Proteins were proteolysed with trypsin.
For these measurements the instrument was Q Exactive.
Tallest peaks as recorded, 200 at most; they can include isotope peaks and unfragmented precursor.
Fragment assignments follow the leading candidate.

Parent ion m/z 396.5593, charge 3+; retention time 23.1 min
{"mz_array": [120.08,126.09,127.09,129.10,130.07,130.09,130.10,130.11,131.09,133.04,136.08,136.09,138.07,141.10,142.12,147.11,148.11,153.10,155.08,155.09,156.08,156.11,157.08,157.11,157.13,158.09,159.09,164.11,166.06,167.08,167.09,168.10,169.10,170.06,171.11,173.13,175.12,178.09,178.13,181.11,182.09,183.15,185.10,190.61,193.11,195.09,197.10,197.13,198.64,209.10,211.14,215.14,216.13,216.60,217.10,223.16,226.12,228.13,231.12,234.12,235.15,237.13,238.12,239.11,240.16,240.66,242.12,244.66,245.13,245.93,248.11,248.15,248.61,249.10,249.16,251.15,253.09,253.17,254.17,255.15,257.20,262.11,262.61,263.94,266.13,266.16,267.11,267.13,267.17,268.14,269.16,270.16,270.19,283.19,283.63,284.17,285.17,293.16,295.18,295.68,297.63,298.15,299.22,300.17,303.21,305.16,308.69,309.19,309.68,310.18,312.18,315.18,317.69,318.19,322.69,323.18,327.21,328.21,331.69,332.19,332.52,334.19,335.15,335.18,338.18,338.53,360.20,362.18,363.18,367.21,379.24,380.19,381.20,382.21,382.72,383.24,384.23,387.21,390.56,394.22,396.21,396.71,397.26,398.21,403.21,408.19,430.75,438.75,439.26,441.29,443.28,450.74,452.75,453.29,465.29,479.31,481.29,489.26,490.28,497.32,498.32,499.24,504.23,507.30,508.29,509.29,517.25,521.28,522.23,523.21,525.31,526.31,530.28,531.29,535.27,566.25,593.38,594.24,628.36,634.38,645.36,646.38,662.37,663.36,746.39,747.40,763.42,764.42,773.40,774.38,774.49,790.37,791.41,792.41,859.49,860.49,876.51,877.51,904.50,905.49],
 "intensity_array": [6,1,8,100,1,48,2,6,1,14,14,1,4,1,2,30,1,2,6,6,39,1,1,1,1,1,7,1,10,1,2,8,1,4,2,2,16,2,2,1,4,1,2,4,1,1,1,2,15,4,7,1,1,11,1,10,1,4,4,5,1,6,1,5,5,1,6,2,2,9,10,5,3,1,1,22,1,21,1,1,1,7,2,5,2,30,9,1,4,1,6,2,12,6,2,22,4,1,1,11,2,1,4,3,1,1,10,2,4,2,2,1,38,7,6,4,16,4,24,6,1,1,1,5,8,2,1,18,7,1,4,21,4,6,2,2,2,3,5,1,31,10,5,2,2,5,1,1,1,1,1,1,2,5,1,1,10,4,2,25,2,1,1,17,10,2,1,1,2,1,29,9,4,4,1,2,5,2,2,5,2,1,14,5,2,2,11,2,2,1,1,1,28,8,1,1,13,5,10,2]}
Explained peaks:
* 147.11 = y1 +K
* 284.17 = y2 +H
* 663.36 = y5 +HEL
* 270.19 = b2 +IR
* 327.21 = b3 +G
* 164.11 = b3^2+
* 525.31 = b5 +PT
* 662.37 = b6 +H
* 331.69 = b6^2+
* 791.41 = b7 +E
* 904.50 = b8 +L
* 452.75 = b8^2+
* 521.28 = b9^2+ +H
* 129.10 = y1-18
* 130.09 = y1-17
* 266.16 = y2-18
* 379.24 = y3-18
* 746.39 = y6-18
* 450.74 = y8-18^2+
* 253.17 = b2-17
* 127.09 = b2-17^2+
* 310.18 = b3-17
* 507.30 = b5-18
* 508.29 = b5-17
* 322.69 = b6-18^2+
* 323.18 = b6-17^2+
* 773.40 = b7-18
* 387.21 = b7-18^2+
* 299.22 = a3
* 497.32 = a5
* 634.38 = a6
* 763.42 = a7
* 876.51 = a8
* 390.56 = prec-18^3+
* 362.18 = internal-HEL-18
* 380.19 = internal-HEL
* 517.25 = internal-HELH
* 131.09 = y1-17 M+1
* 148.11 = y1 M+1
* 254.17 = b2-17 M+1
* 267.17 = y2-18 M+1
* 285.17 = y2 M+1
* 332.19 = b6^2+ M+1
* 381.20 = internal-HEL M+1
* 498.32 = a5 M+1
* 509.29 = b5-17 M+1
* 747.40 = y6-18 M+1
* 764.42 = a7 M+1
* 792.41 = b7 M+1
* 877.51 = a8 M+1
Likeliest peptide: IRGPTHELHK
Posterior probability: 99%
Alternative assignments: none
Molecular formula: C52H86N18O14
Calculated mass: 1186.6571 Da
Error: -0.9 ppm
Share of listed intensity explained: 48%
Cleavages seen: 7 of 9
Observed mass: 1186.656 Da